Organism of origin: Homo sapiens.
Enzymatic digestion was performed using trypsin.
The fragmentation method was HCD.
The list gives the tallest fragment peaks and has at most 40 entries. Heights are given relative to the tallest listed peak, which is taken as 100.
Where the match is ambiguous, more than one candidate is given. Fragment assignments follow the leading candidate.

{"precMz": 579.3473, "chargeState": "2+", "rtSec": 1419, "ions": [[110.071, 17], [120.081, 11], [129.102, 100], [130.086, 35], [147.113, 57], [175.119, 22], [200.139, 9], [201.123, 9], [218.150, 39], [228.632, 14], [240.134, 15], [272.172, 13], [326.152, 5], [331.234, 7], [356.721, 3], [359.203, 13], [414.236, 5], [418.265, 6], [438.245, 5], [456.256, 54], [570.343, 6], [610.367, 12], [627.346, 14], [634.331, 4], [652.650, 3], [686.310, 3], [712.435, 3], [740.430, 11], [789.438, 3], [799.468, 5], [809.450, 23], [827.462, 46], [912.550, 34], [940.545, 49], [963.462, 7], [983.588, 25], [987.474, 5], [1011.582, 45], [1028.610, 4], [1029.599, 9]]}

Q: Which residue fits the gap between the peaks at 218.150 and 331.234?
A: Measured gap 113.084 versus residue mass 113.084: a match to leucine or isoleucine (L/I).

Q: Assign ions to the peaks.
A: {"y1 +K": 147.113, "y2 +A": 218.150, "y3 +L": 331.234, "y4 +S": 418.265, "y7 +EEI": 789.438, "b5": 627.346, "b6 +I": 740.430, "b7 +S": 827.462, "b7^2": 414.236, "b8 +L": 940.545, "b9 +A": 1011.582, "y1-18": 129.102, "y1-17": 130.086, "y2-18": 200.139, "y2-17": 201.123, "b7-18": 809.450, "a6": 712.435, "a7": 799.468, "a8": 912.550, "a9": 983.588, "prec-18^2": 570.343}

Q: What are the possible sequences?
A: VLREEISLAK, probability 99%

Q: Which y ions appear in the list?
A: y1, y2, y3, y4 and y7.

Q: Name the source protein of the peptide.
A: Death-inducer obliterator 1 (DIDO1, Q9BTC0), residues 744 to 753.

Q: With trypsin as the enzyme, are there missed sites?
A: 1, located after R3.